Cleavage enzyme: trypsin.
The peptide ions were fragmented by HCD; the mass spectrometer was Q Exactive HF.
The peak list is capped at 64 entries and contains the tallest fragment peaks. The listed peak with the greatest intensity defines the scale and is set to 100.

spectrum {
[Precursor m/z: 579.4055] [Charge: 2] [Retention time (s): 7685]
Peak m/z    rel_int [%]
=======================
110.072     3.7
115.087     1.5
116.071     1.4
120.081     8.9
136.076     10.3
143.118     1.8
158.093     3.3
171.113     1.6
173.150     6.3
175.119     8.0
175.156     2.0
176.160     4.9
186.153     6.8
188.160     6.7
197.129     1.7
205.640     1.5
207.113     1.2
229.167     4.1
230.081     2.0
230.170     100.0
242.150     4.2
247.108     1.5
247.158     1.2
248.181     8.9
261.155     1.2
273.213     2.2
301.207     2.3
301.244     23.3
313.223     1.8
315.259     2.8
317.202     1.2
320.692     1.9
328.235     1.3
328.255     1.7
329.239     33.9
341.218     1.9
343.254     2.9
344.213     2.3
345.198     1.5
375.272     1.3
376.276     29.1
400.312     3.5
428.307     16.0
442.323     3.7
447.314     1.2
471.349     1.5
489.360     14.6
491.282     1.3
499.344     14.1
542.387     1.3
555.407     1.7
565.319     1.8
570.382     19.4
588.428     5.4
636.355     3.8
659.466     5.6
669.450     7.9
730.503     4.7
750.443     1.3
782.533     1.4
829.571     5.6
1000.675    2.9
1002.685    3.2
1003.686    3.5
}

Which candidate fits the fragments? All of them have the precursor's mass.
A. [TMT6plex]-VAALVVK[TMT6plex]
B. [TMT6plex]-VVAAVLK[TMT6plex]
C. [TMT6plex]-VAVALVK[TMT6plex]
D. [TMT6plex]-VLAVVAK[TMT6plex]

[TMT6plex]-VVAAVLK[TMT6plex], labeled B. The counts of b and y ions that match are 4 for A, 12 for B, 8 for C and 6 for D.

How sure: very strong
Matched peaks:
143.118	internal VA-CO
171.113	internal VA
230.170	cleaved tag
242.150	internal VAA
301.244	a1
329.239	b1
341.218	internal VAAV
376.276	y1
400.312	a2
428.307	b2
471.349	a3
489.360	y2
499.344	b3
542.387	a4
570.382	b4
588.428	y3
659.466	y4
669.450	b5
730.503	y5
782.533	b6
829.571	y6